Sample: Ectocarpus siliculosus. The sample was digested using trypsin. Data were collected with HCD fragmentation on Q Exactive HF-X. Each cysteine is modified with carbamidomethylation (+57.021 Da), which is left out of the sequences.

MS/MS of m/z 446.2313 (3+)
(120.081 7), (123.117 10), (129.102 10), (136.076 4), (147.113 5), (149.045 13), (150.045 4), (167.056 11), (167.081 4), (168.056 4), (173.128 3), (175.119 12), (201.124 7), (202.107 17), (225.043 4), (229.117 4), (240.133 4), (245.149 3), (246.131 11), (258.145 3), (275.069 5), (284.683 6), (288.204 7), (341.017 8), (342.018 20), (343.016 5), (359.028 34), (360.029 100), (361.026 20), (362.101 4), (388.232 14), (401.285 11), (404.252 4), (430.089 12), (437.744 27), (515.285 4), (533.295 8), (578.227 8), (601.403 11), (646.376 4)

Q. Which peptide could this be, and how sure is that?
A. PAM(ox)FDLIEKEK, probable

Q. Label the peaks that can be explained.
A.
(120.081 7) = Imm-F, (123.117 10) = unknown, (129.102 10) = y1-H2O, (136.076 4) = unknown, (147.113 5) = y1, (149.045 13) = unknown, (150.045 4) = unknown, (167.056 11) = unknown, (167.081 4) = unknown, (168.056 4) = unknown, (173.128 3) = unknown, (175.119 12) = unknown, (201.124 7) = unknown, (202.107 17) = unknown, (225.043 4) = unknown, (229.117 4) = unknown, (240.133 4) = unknown, (245.149 3) = unknown, (246.131 11) = unknown, (258.145 3) = y2-H2O, (275.069 5) = unknown, (284.683 6) = unknown, (288.204 7) = unknown, (341.017 8) = unknown, (342.018 20) = unknown, (343.016 5) = unknown, (359.028 34) = unknown, (360.029 100) = unknown, (361.026 20) = unknown, (362.101 4) = unknown, (388.232 14) = unknown, (401.285 11) = unknown, (404.252 4) = y3, (430.089 12) = unknown, (437.744 27) = y7++, (515.285 4) = y4-H2O, (533.295 8) = y4, (578.227 8) = b5, (601.403 11) = unknown, (646.376 4) = y5

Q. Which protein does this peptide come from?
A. Serine hydroxymethyltransferase (SHMT2, D8LFD6), residues 21 to 31.

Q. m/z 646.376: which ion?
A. The signal at m/z 646.376 is annotated y5: the last 5 residues (IEKEK), charge 1+.